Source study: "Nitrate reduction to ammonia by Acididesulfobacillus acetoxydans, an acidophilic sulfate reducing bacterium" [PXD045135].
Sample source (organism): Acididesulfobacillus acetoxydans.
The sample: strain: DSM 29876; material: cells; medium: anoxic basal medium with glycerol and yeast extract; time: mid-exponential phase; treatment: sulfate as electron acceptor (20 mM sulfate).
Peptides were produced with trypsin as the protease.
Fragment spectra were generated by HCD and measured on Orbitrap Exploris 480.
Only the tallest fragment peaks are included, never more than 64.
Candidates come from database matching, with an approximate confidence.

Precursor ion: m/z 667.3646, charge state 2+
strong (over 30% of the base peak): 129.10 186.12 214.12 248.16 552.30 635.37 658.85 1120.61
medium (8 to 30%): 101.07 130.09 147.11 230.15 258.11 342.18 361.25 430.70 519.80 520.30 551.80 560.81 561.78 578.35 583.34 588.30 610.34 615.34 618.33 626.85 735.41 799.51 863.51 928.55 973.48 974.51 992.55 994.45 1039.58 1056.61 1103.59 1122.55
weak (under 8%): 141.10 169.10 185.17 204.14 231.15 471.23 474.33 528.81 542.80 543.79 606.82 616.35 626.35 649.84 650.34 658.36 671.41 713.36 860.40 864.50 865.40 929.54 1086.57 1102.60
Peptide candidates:
1) NVQEKNM[Oxidation]LLTK [secure, 99%]
Molecular formula: C56H100N16O19S
Matched intensity: 78%
Taxon: Acididesulfobacillus acetoxydans
Peak identities: 101.07 imm(Q) | 129.10 y1-H2O+ | 130.09 y1-NH3+ | 147.11 y1+ | 186.12 a2+ | 214.12 b2+ | 230.15 y2-H2O+ | 248.16 y2+ | 258.11 internal QE | 342.18 b3+ | 361.25 y3+ | 430.70 b7++ | 471.23 b4+ | 474.33 y4+ | 528.81 y9-CH4SO++ | 543.79 b9++ | 551.80 y9-H2O++ | 552.30 y9-NH3++ | 560.81 y9++ | 578.35 y10-CH4SO++ | 610.34 y10++ | 635.37 parent-CH4SO++ | 658.36 parent-H2O++ | 658.85 parent-NH3++ | 671.41 y6-CH4SO+ | 713.36 b6+ | 735.41 y6+ | 799.51 y7-CH4SO+ | 860.40 b7+ | 863.51 y7+ | 928.55 y8-CH4SO+ | 973.48 b8+ | 992.55 y8+ | 1056.61 y9-CH4SO+ | 1086.57 b9+ | 1102.60 y9-H2O+ | 1103.59 y9-NH3+ | 1120.61 y9+
Likely interfering peptide: VLKENYPESAGK, 2+, precursor 667.85. Ions: 204.14 y2+ | 588.30 y6+ | 865.40 y8+ | 994.45 y9+ | 1122.55 y10+